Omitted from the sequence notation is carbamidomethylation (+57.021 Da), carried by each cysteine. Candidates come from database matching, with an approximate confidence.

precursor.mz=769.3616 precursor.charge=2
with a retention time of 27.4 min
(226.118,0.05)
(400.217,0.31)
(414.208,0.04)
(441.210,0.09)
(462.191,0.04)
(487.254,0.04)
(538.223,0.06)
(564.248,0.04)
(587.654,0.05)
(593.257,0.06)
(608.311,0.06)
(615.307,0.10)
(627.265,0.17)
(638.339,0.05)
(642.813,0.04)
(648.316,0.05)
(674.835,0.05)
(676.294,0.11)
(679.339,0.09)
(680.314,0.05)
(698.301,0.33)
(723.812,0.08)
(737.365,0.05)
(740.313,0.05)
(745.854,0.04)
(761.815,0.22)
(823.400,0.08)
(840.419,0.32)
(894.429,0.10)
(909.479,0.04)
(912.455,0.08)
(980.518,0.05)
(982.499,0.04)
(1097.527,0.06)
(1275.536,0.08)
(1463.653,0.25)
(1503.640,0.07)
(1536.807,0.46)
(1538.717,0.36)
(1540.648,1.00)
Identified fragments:
698.30 → b7
840.42 → y8
400.22 → y4
627.27 → b6
615.31 → y6
894.43 → y9-NH3
441.21 → internal PQQS
823.40 → y8-NH3
1097.53 → y11
538.22 → b5-H2O
487.25 → y5
982.50 → y10
Rank 1: DEPVDAAPQQSPQGV
Confidence in the match: almost certain
Modified residues: none; Calculated monoisotopic mass: 1536.7056 Da; Explained intensity: 32%; Backbone bonds with an ion: 7 of 14; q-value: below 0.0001; Source protein: Patatin family phospholipase domain protein (CCNA_03602, A0A0H3CCM4)

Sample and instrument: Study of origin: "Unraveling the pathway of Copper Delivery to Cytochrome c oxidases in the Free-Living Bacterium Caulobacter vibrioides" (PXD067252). The sample under study is from Caulobacter vibrioides NA1000. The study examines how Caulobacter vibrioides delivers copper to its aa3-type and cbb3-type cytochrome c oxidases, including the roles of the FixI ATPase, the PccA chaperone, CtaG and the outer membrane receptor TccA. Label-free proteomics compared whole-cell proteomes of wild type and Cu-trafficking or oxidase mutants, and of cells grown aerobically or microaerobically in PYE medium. The sample: strain: NA1000; material: whole cells. Protein digestion was performed with trypsin. For these measurements the instrument was timsTOF Pro.